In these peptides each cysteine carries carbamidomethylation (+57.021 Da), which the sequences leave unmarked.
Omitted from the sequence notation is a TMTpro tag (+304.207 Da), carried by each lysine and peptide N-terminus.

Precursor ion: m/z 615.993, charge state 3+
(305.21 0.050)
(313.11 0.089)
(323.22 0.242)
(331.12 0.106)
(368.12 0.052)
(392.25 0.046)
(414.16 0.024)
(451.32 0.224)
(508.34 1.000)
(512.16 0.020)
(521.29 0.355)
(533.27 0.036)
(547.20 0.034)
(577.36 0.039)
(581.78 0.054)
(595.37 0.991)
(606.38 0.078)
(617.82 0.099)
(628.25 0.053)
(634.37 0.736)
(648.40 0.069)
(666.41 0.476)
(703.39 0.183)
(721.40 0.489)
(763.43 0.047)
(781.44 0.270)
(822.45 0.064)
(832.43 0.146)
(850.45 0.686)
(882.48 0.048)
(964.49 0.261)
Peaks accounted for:
* 508.34 = y2
* 595.37 = y3
* 634.37 = b3
* 850.45 = b5
* 721.40 = b4
* 666.41 = y4
* 521.29 = b2
* 781.44 = y5
* 964.49 = b6
* 451.32 = y1
* 703.39 = b4-18
* 832.43 = b5-18
* 331.12 = internal SEN
* 313.11 = internal SEN-18
* 606.38 = a3
* 648.40 = y4-18
* 822.45 = a5
* 305.21 = cleaved tag
* 882.48 = y6
* 763.43 = y5-18
* 392.25 = b1
* 577.36 = y3-18
Best candidate: SEISENTDASGK
Confidence: 99%
Other possibilities: none in contention
Modifications: only the fixed ones | Molecular formula: C64[13C]14H130N16[15N]4O30 | Explained intensity: 91% | Bond coverage: 11 of 11 | From protein: LIM domain and actin-binding protein 1 (LIMA1, Q9UHB6) | Residues: 175-186 | Residues the ladder does not order: none

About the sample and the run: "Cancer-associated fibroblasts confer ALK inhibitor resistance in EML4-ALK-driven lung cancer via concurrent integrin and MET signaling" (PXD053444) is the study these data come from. The sample was obtained from Homo sapiens. Conditions of this sample: run type: fraction series; extract: whole proteome (no phospho-enrichment); tmt channels: vehicle (DMSO) or ALK inhibitor (AL1), monoculture or coculture with fibroblasts, 4 replicates each; fraction: 06. Proteins were digested with trypsin. MS instrument: Q Exactive.